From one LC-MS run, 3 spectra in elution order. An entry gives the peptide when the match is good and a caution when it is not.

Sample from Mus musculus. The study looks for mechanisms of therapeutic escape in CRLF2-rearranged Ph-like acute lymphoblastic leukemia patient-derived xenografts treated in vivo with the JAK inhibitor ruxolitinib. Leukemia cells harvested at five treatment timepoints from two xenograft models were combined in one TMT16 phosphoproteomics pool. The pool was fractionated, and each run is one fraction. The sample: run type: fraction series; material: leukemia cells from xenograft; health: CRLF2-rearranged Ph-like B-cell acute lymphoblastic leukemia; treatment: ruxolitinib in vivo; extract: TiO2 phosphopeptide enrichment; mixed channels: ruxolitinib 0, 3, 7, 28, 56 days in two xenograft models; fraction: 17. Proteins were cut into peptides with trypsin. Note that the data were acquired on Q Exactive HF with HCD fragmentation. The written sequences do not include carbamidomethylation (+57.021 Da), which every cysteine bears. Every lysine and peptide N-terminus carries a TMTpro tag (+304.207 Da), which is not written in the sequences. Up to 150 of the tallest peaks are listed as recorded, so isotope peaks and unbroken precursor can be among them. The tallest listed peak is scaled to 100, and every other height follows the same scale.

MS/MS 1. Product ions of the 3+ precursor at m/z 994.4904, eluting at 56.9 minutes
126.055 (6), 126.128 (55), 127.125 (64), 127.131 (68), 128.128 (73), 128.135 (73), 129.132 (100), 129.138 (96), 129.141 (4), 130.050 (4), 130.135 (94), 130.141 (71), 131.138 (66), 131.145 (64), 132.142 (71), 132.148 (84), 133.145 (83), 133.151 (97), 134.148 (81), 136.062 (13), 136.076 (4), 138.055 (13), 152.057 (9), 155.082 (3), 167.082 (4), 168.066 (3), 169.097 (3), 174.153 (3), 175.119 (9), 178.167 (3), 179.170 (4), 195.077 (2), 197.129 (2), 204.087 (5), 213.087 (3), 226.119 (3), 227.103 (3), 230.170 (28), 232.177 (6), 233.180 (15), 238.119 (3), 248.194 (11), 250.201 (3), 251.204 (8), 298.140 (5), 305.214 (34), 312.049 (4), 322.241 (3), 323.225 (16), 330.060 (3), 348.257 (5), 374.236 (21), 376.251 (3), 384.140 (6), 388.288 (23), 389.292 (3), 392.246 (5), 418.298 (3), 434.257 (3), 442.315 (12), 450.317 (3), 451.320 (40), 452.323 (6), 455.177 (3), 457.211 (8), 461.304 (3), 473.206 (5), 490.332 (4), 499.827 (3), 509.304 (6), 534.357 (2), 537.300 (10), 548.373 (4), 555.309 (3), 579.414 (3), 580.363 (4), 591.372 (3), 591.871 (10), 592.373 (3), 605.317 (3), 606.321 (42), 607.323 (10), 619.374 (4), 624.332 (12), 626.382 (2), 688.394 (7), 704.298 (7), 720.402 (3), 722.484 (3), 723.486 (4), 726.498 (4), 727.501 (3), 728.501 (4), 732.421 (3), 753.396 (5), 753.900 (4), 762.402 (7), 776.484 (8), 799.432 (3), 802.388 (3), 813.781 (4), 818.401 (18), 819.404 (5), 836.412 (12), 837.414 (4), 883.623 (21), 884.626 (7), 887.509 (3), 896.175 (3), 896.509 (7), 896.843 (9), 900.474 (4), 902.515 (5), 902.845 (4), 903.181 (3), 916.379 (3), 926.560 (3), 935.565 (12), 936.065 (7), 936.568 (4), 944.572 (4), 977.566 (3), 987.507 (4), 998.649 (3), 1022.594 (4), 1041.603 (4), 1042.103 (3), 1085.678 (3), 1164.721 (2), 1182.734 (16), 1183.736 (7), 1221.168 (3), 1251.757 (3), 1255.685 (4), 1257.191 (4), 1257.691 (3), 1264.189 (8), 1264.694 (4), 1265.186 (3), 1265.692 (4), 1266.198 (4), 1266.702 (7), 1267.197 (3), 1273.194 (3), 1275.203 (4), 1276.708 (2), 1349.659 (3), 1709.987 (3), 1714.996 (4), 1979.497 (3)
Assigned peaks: 126.128 reporter ion, 127.125 reporter ion, 127.131 reporter ion, 128.128 reporter ion, 128.135 reporter ion, 129.132 reporter ion, 129.138 reporter ion, 129.141 reporter ion, 130.135 reporter ion, 130.141 reporter ion, 131.138 reporter ion, 131.145 reporter ion, 132.142 reporter ion, 132.148 reporter ion, 133.145 reporter ion, 133.151 reporter ion, 134.148 reporter ion, 136.076 imm(Y), 305.214 intact tag, 442.315 y2 2+, 451.320 y1, 452.323 y1 M+1, 499.827 y3 2+, 537.300 b2-H3PO4, 591.871 y5 2+, 592.373 y5 2+ M+1, 619.374 int(GKE), 626.382 y6-H3PO4 2+, 704.298 b3-H3PO4, 732.421 int(PSDK), 837.414 y13 3+, 883.623 y2, 884.626 y2 M+1, 916.379 b5-H3PO4, 935.565 y9-H3PO4 2+, 936.065 y9-H3PO4 2+ M+1, 936.568 y9-H3PO4 2+ M+2, 998.649 y3, 1041.603 y11-H3PO4 2+, 1042.103 y11-H3PO4 2+ M+1, 1085.678 y4, 1164.721 y5-H2O, 1182.734 y5, 1183.736 y5 M+1, 1251.757 y6-H3PO4
First choice: S(ph)YS(ph)PDGKES(ph)PSDKK
Match probability: 0.70
Precursor neutral mass: 2980.449 Da

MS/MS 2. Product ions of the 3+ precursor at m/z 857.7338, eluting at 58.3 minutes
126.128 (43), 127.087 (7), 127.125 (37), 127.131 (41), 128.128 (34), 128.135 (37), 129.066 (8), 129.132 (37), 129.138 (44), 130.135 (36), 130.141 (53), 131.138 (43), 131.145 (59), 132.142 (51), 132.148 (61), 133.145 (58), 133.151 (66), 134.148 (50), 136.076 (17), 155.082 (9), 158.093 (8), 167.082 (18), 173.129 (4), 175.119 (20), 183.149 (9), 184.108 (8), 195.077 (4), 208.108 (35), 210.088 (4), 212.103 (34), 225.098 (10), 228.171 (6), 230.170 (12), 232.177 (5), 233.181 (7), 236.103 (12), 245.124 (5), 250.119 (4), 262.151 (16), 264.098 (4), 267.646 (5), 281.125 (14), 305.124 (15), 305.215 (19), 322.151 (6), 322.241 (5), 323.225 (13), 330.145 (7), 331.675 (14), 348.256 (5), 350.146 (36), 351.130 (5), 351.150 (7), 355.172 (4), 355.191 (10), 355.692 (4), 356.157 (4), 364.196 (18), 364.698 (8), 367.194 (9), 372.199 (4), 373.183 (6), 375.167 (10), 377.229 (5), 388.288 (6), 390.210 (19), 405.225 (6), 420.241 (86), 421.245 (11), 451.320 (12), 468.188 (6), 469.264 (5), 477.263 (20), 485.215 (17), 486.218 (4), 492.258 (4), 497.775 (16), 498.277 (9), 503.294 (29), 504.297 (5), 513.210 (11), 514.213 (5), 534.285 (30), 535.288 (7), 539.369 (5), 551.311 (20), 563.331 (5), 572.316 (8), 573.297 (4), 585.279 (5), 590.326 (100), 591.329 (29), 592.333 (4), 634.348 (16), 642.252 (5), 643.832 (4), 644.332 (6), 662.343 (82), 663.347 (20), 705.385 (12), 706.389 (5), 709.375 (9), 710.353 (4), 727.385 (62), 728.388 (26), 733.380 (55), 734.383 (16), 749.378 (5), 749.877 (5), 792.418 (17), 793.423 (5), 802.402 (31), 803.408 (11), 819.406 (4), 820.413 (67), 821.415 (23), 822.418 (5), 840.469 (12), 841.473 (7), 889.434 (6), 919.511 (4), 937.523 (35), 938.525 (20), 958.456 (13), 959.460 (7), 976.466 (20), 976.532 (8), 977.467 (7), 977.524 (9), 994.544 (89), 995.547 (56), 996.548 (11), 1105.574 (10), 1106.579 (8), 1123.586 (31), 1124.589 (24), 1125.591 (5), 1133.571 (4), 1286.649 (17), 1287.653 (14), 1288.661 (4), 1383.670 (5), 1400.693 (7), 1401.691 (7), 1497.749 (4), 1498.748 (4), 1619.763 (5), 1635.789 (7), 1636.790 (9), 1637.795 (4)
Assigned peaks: 126.128 reporter ion, 127.087 int(GP-CO), 127.125 reporter ion, 127.131 reporter ion, 128.128 reporter ion, 128.135 reporter ion, 129.132 reporter ion, 129.138 reporter ion, 130.135 reporter ion, 130.141 reporter ion, 131.138 reporter ion, 131.145 reporter ion, 132.142 reporter ion, 132.148 reporter ion, 133.145 reporter ion, 133.151 reporter ion, 134.148 reporter ion, 136.076 imm(Y), 155.082 int(GP), 158.093 y1-NH3, 175.119 y1, 184.108 int(PN-CO), 212.103 int(PN), 225.098 int(HS), 245.124 y2-NH3, 262.151 y2, 305.215 intact tag, 355.191 y6-H2O 2+, 355.692 y6-H2O 2+ M+1, 364.196 y6 2+, 364.698 y6 2+ M+1, 372.199 y3-H2O, 373.183 y3-NH3, 375.167 int(PNY), 390.210 y3, 405.225 int(GPLH), 420.241 b1, 421.245 b1 M+1, 469.264 y8 2+, 477.263 b2, 497.775 y9 2+, 498.277 y9 2+ M+1, 503.294 y4, 504.297 y4 M+1, 534.285 b3, 535.288 b3 M+1, 572.316 y5-H2O, 573.297 y5-NH3, 590.326 y5, 591.329 y5 M+1, 592.333 y5 M+2, 634.348 a4, 643.832 y11 2+, 644.332 b4-H2O, 662.343 b4, 663.347 b4 M+1, 705.385 a5, 706.389 a5 M+1, 709.375 y6-H2O, 710.353 y6-NH3, 727.385 y6, 728.388 y6 M+1, 733.380 b5, 734.383 b5 M+1, 749.378 y13 2+, 749.877 y13 2+ M+1, 802.402 b6-H3PO4, 803.408 b6-H3PO4 M+1, 840.469 y7, 841.473 y7 M+1, 889.434 b7-H3PO4, 919.511 y8-H2O, 937.523 y8, 938.525 y8 M+1, 976.466 b8-H3PO4, 976.532 y9-H2O, 977.467 b8-H3PO4 M+1, 977.524 y9-NH3, 994.544 y9, 995.547 y9 M+1, 996.548 y9 M+2, 1105.574 y10-H2O, 1106.579 y10-H2O M+1, 1123.586 y10, 1124.589 y10 M+1, 1125.591 y10 M+2, 1286.649 y11, 1287.653 y11 M+1, 1288.661 y11 M+2, 1383.670 y12-NH3, 1400.693 y12, 1401.691 y12 M+1, 1497.749 y13, 1498.748 y13 M+1
First choice: N(deam)GGQAS(ph)SSPNYEGPLHSLQSR
Match probability: 0.90
Explained intensity: 79%
Precursor neutral mass: 2570.180 Da
Residues the ladder does not order: S6-S8

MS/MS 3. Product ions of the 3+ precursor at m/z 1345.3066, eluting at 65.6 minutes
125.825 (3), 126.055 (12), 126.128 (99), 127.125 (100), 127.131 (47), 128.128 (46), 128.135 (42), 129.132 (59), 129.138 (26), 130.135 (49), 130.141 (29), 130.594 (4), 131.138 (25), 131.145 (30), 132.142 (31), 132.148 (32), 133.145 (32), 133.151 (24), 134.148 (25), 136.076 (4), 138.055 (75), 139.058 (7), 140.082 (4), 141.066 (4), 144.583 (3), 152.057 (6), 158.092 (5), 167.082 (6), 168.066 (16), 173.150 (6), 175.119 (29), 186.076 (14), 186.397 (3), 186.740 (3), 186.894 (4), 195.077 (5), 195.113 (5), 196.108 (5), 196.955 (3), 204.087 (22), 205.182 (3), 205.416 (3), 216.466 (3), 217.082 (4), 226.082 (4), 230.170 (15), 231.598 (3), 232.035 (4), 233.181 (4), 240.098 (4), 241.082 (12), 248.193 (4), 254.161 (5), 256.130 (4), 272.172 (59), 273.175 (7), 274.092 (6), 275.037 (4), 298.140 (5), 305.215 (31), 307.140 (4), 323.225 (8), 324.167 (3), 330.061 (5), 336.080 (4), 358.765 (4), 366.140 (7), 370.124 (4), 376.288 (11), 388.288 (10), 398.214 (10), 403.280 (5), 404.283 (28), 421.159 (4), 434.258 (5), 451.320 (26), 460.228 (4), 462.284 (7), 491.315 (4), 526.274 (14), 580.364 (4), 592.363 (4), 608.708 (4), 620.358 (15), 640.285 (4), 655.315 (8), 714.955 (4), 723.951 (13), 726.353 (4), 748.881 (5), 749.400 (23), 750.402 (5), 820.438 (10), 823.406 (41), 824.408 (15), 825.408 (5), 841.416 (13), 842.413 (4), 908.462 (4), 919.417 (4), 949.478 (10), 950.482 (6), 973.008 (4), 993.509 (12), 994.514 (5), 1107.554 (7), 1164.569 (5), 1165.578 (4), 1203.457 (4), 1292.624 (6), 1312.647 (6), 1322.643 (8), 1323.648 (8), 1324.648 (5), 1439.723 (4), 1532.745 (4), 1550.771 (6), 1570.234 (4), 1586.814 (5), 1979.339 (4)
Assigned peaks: 126.128 reporter ion, 127.125 reporter ion, 127.131 reporter ion, 128.128 reporter ion, 128.135 reporter ion, 129.132 reporter ion, 129.138 reporter ion, 130.135 reporter ion, 130.141 reporter ion, 131.138 reporter ion, 131.145 reporter ion, 132.142 reporter ion, 132.148 reporter ion, 133.145 reporter ion, 133.151 reporter ion, 134.148 reporter ion, 158.092 y1-NH3, 175.119 y1, 254.161 y2-H2O, 272.172 y2, 273.175 y2 M+1, 298.140 int(PAE), 305.215 intact tag, 376.288 a1, 398.214 y4-H3PO4, 404.283 b1, 421.159 y3-H2O, 491.315 b2, 526.274 y5-H3PO4, 592.363 a3, 620.358 b3, 655.315 y6-H3PO4, 726.353 y7-H3PO4, 749.400 b4, 750.402 b4 M+1, 820.438 b5, 823.406 y8-H3PO4, 824.408 y8-H3PO4 M+1, 825.408 y8-H3PO4 M+2, 949.478 b6, 950.482 b6 M+1, 993.509 y10-H3PO4, 994.514 y10-H3PO4 M+1, 1107.554 b14 2+, 1164.569 b8, 1165.578 b8 M+1, 1292.624 b9, 1322.643 y13-H3PO4, 1323.648 y13-H3PO4 M+1, 1324.648 y13-H3PO4 M+2
First choice: VSEEAESQQWDTSKGDQVSQNGLPAEQGS(ph)PR as its M+1 isotope
Match probability: 0.99
Explained intensity: 70%
Precursor neutral mass: 4032.898 Da (M+1 peak)
Residues the ladder does not order: S7-Q8, W10-K14, G15-S29